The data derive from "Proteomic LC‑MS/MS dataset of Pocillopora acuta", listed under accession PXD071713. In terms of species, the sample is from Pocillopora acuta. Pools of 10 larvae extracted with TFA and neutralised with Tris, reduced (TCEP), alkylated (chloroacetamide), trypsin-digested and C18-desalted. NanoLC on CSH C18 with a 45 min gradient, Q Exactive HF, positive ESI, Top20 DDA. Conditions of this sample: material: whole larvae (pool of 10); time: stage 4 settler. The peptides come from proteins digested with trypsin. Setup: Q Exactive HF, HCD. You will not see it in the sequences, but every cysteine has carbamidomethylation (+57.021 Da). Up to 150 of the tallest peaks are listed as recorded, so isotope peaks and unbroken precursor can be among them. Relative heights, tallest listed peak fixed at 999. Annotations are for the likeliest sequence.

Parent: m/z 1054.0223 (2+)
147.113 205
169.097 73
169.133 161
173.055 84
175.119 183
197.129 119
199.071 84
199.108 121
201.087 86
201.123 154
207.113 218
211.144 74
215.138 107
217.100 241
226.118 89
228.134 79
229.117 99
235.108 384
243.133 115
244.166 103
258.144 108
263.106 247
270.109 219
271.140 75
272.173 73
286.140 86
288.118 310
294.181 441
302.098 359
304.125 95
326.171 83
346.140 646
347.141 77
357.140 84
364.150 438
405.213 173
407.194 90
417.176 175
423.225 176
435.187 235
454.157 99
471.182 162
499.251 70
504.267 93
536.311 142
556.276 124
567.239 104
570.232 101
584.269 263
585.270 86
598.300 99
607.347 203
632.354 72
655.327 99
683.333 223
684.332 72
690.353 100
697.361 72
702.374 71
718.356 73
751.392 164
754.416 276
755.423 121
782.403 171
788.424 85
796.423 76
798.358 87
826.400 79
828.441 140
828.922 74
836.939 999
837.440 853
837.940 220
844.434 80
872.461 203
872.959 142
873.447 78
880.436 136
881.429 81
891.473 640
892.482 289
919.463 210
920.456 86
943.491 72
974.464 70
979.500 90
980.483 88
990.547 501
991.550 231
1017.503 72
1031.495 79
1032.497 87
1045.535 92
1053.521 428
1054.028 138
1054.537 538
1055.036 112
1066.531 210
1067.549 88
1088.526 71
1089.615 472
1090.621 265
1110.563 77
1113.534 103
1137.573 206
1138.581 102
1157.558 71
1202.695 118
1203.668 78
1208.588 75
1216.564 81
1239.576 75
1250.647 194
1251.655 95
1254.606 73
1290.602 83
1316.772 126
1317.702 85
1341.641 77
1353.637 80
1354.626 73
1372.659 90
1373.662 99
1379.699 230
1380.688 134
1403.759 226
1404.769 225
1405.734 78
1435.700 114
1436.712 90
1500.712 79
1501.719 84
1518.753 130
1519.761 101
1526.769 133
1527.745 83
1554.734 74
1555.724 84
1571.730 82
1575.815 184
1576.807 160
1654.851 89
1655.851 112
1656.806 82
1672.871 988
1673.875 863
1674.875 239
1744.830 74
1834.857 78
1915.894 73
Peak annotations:
* 147.113 = y1
* 169.097 = internal AP
* 173.055 = internal GD
* 201.087 = internal EA
* 207.113 = a2
* 215.138 = internal IE-CO
* 217.100 = b2-H2O
* 226.118 = internal APG
* 228.134 = internal NI
* 235.108 = b2
* 243.133 = internal IE
* 270.109 = internal PGD
* 288.118 = internal SEA
* 294.181 = y2
* 346.140 = b3-H2O
* 347.141 = b3-H2O iso1
* 357.140 = internal PGDS
* 364.150 = b3
* 405.213 = y3-H2O
* 407.194 = a4
* 417.176 = b4-H2O
* 423.225 = y3
* 435.187 = b4
* 471.182 = internal PGDSN
* 536.311 = y4
* 584.269 = internal PGDSNI
* 585.270 = internal PGDSNI iso1
* 607.347 = y5
* 751.392 = y13-NH3++
* 754.416 = y6
* 755.423 = y6 iso1
* 836.939 = y15++
* 837.440 = y15++ iso1
* 837.940 = y15++ iso2
* 872.461 = y16++
* 872.959 = y16++ iso1
* 891.473 = y7
* 892.482 = y7 iso1
* 980.483 = y18++
* 990.547 = y8
* 991.550 = y8 iso1
* 1054.028 = precursor++
* 1089.615 = y9
* 1090.621 = y9 iso1
* 1202.695 = y10
* 1353.637 = b13
* 1403.759 = y12
* 1404.769 = y12 iso1
* 1500.712 = b14
* 1501.719 = b14 iso1
* 1554.734 = b15-NH3
* 1555.724 = b15-NH3 iso1
* 1571.730 = b15
* 1575.815 = y14
* 1576.807 = y14 iso1
* 1654.851 = y15-H2O
* 1655.851 = y15-NH3
* 1672.871 = y15
* 1673.875 = y15 iso1
* 1674.875 = y15 iso2
Proposed sequence: FSEAPGDSNIVVHFAIEFK
Match confidence: fairly high
Mods: none | Monoisotopic mass: 2106.0422 Da | Error: -5.8 ppm | Matched intensity: 59%